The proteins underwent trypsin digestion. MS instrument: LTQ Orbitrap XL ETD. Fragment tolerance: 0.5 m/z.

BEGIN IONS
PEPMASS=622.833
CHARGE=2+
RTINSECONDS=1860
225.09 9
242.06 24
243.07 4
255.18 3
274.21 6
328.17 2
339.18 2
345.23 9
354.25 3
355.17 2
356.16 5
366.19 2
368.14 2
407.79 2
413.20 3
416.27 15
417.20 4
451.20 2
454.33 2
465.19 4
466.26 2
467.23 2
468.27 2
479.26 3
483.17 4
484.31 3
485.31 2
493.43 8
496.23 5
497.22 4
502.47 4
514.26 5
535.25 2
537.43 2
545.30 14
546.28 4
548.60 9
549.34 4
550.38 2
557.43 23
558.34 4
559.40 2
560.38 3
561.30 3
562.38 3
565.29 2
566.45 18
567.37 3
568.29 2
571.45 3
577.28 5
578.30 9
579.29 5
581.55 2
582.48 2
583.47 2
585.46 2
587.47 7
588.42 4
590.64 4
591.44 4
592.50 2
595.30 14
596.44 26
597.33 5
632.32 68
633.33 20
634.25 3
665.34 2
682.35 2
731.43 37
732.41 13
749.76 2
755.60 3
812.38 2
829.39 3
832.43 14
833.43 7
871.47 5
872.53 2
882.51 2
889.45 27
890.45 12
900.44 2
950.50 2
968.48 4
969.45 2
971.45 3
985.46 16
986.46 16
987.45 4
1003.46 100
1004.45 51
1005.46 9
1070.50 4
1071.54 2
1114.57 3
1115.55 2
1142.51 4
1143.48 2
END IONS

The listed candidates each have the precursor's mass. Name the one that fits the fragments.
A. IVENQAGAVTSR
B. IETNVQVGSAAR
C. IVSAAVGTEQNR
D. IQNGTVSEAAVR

D, that is, IQNGTVSEAAVR. The matched b and y ions number 4 for A, 6 for B, 4 for C and 20 for D.

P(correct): 0.99
Peak labels: 225.09 [b2-NH3], 242.06 [b2], 274.21 [y2], 339.18 [b3-NH3], 345.23 [y3], 356.16 [b3], 413.20 [b4], 416.27 [y4], 417.20 [y4 iso1], 496.23 [b5-H2O], 514.26 [b5], 545.30 [y5], 546.28 [y5 iso1], 557.43 [y11-H2O++], 566.45 [y11++], 595.30 [b6-H2O], 632.32 [y6], 633.33 [y6 iso1], 682.35 [b7-H2O], 731.43 [y7], 732.41 [y7 iso1], 812.38 [b8-NH3], 829.39 [b8], 832.43 [y8], 833.43 [y8 iso1], 871.47 [y9-H2O], 882.51 [b9-H2O], 889.45 [y9], 890.45 [y9 iso1], 900.44 [b9], 971.45 [b10], 985.46 [y10-H2O], 1003.46 [y10], 1004.45 [y10 iso1], 1070.50 [b11], 1071.54 [b11 iso1], 1114.57 [y11-NH3], 1115.55 [y11-NH3 iso1]